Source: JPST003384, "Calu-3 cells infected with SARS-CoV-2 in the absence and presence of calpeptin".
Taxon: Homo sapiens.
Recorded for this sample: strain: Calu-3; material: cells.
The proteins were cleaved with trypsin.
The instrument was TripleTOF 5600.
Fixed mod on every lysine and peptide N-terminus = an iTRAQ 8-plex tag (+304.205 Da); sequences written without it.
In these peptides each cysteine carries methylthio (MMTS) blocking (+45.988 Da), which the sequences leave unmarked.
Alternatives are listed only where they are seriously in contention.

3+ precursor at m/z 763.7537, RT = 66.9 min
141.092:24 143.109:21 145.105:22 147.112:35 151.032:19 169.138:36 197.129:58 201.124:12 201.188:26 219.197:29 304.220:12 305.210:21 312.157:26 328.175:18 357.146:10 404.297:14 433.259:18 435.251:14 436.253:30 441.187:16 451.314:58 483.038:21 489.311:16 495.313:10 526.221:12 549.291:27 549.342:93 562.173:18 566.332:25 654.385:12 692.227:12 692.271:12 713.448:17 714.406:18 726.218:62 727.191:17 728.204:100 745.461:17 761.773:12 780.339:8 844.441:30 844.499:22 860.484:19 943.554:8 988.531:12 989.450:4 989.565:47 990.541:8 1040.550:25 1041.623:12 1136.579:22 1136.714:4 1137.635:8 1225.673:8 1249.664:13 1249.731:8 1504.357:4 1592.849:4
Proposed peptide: MLPVDEFLPVMFDK
Confidence: 0.99
Lower-ranked matches: none
Modifications: only the fixed ones | Matched intensity: 27% | Backbone bonds with an ion: 9 of 13 | Protein: Procollagen galactosyltransferase 1 (COLGALT1, Q8NBJ5) | Stretches of unproven order: P3-V4, E6-F7, P9-V10, M11-F12
Fragment matches:
141.092 24 ?
143.109 21 ?
145.105 22 ?
147.112 35 ?
151.032 19 ?
169.138 36 ?
197.129 58 ?
201.124 12 ?
201.188 26 ?
219.197 29 ?
304.220 12 ?
305.210 21 whole tag
312.157 26 ?
328.175 18 ?
357.146 10 ?
404.297 14 ?
433.259 18 ?
435.251 14 ?
436.253 30 b1
441.187 16 ?
451.314 58 y1
483.038 21 ?
489.311 16 ?
495.313 10 ?
526.221 12 ?
549.291 27 ?
549.342 93 b2
562.173 18 ?
566.332 25 y2
654.385 12 ?
692.227 12 ?
692.271 12 ?
713.448 17 ?
714.406 18 ?
726.218 62 ?
727.191 17 ?
728.204 100 ?
745.461 17 b4
761.773 12 ?
780.339 8 ?
844.441 30 y4
844.499 22 ?
860.484 19 b5
943.554 8 ?
988.531 12 ?
989.450 4 ?
989.565 47 ?
990.541 8 ?
1040.550 25 y6
1041.623 12 ?
1136.579 22 b7
1136.714 4 ?
1137.635 8 ?
1225.673 8 ?
1249.664 13 b8
1249.731 8 ?
1504.357 4 ?
1592.849 4 ?